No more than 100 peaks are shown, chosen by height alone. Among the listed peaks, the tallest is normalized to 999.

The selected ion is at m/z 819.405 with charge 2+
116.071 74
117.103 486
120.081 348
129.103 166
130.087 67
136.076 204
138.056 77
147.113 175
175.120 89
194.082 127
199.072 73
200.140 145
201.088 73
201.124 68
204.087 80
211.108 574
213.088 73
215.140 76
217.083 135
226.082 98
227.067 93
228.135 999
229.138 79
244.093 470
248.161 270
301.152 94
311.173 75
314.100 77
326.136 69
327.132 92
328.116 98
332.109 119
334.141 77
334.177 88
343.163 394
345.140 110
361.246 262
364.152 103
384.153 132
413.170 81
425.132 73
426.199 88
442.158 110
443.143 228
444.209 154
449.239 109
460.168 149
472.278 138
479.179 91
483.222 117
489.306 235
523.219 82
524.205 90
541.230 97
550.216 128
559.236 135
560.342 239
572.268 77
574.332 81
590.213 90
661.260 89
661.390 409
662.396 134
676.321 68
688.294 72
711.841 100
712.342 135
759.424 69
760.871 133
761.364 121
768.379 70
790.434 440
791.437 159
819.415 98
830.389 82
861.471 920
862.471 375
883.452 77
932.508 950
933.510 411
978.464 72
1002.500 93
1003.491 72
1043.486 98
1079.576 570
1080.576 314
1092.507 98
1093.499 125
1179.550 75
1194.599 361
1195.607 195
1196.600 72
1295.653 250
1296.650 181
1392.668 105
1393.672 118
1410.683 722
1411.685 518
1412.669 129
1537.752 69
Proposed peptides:
1. VQDTDFAAETAQLTK	0.99
Mods: none; Elemental formula: C70H112N18O27; Calculated monoisotopic mass: 1636.7944 Da; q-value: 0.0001; Protein match: Flagellin (fliC, Q884Y7); Protein positions: 241-255; Neutral mass: 1636.795 Da
Ion assignments:
ion	m/z
b2	228.135
y9	932.508
y8	861.471
y13	1410.683
b2-NH3	211.108
y10	1079.576
y13 isotope	1411.685
int. QD	244.093
y7	790.434
y9 isotope	933.510
y6	661.390
b3	343.163
y8 isotope	862.471
y11	1194.599
immonium F	120.081
y10 isotope	1080.576
y2	248.161
y3	361.246
y12	1295.653
y5	560.342
y4	489.306
y11 isotope	1195.607
y12 isotope	1296.650
y1	147.113
y1-H2O	129.103
y7 isotope	791.437
b4	444.209
int. QDTD	460.168
a2	200.140
y4-NH3	472.278
int. DT	217.083
b5	559.236
y6 isotope	662.396
y14-H2O++	760.871
int. DTD	332.109
y13-H2O isotope	1393.672
int. QDT	345.140
y13-H2O	1392.668
int. TDF	364.152
b5-H2O	541.230
int. TAQ	301.152
int. QDT-H2O	327.132
int. DTDF	479.179
b4-H2O	426.199
b2 isotope	229.138
int. DTD-H2O	314.100
int. DFA	334.141
int. LT	215.140
int. AE	201.088
int. DT-H2O	199.072
y11 2nd isotope	1196.600
b6-H2O	688.294
b3-NH3	326.136
y1-NH3	130.087

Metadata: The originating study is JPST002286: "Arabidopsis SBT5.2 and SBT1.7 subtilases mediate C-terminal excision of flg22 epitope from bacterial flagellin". Sample details: organism: Arabidopsis thaliana; strain: Columbia; material: submerged culture medium; genotype: wild type; medium: B5 liquid medium with 1% sucrose; extract: Lys-C/trypsin digest. Digestion of the proteins employed trypsin. Mass spectrometer Q Exactive, fragmentation HCD.